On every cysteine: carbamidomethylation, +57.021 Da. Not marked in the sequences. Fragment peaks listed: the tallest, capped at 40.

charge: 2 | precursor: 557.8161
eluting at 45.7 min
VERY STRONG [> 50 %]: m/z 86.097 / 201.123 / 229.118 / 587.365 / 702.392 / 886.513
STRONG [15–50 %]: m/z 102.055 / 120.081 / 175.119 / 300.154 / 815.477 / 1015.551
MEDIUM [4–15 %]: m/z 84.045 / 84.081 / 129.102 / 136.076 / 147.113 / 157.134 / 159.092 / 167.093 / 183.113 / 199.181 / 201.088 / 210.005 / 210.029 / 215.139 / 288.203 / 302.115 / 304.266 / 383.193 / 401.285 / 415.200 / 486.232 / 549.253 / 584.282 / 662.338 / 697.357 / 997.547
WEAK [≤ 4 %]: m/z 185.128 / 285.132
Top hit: VEAIDWLIR (prob. 99%)
Precursor mass error: -0.5 ppm | Share of listed intensity explained: 84% | From protein: AP2 domain transcription factor AP2XI-3 (TGGT1_310950, S7UT71) | Taxon: Toxoplasma gondii | Observed mass: 1113.618 Da
Ion assignments: 84.045 immonium E-H2O, 86.097 immonium L/I, 102.055 immonium E, 157.134 int. AI-CO, 159.092 immonium W, 175.119 y1, 185.128 int. AI, 201.088 int. EA, 201.123 a2, 229.118 b2, 288.203 y2, 300.154 b3, 302.115 int. DW, 401.285 y3, 415.200 int. IDW, 486.232 int. AIDW, 587.365 y4, 702.392 y5, 815.477 y6, 886.513 y7, 997.547 y8-H2O, 1015.551 y8

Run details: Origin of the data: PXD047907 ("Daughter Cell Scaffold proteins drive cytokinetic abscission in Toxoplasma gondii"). The sample was sourced from Toxoplasma gondii GT1. Tachyzoite lysates immunoprecipitated with anti-HA (Protein A beads); inputs urea/trypsin digested, IPs digested with iST kit (Trypsin/LysC); nanoLC C18 90 min gradient on Q Exactive HF, DDA top20 HCD. Recorded for this sample: material: tachyzoites. The sample was digested using trypsin.